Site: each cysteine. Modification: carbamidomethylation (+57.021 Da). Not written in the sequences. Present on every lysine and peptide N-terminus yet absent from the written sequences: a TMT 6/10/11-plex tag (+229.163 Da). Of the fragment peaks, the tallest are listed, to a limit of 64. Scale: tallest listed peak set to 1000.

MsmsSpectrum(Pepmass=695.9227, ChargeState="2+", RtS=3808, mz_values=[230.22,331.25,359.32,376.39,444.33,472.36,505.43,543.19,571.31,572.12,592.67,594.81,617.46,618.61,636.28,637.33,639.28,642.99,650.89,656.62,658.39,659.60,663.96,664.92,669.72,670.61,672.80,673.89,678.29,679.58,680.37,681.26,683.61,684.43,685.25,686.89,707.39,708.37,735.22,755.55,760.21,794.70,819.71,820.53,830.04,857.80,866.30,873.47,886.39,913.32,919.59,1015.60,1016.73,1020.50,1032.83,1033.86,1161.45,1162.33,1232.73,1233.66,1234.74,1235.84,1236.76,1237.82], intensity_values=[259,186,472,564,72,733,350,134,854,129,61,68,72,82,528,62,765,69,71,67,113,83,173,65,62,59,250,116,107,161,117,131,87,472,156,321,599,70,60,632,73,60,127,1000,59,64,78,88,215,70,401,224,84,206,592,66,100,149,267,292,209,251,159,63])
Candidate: ELVLAMEK
Posterior probability: 99%
Other possibilities: none
Modified residues: only the fixed ones | Molecular formula: C57[13C]8H113N11[15N]2O17S | Calculated monoisotopic mass: 1389.8307 Da | Matched intensity: 62% | Protein: GTP-binding protein Rit1 (Rit1, P70426) | Observed mass: 1389.831 Da
Ions assigned: a(1) (331.25), b(1) (359.32), y(1) (376.39), a(2) (444.33), b(2) (472.36), y(2) (505.43), b(3) (571.31), b(3) isotope (572.12), y(3) (636.28), y(3) isotope (637.33), a(4) (656.62), b(4) (684.43), b(4) isotope (685.25), precursor-18^2 (686.89), y(4) (707.39), y(4) isotope (708.37), b(5) (755.55), y(5) (820.53), b(6) (886.39), y(6) (919.59), b(7) (1015.60), b(7) isotope (1016.73), y(7) (1032.83), y(7) isotope (1033.86)

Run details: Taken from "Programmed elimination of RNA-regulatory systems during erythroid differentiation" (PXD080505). Species listed for the study: Homo sapiens and Mus musculus. Protease for the digest: trypsin. The spectra were recorded with CID fragmentation. Fragment masses are of low resolution, good to about 0.5 m/z.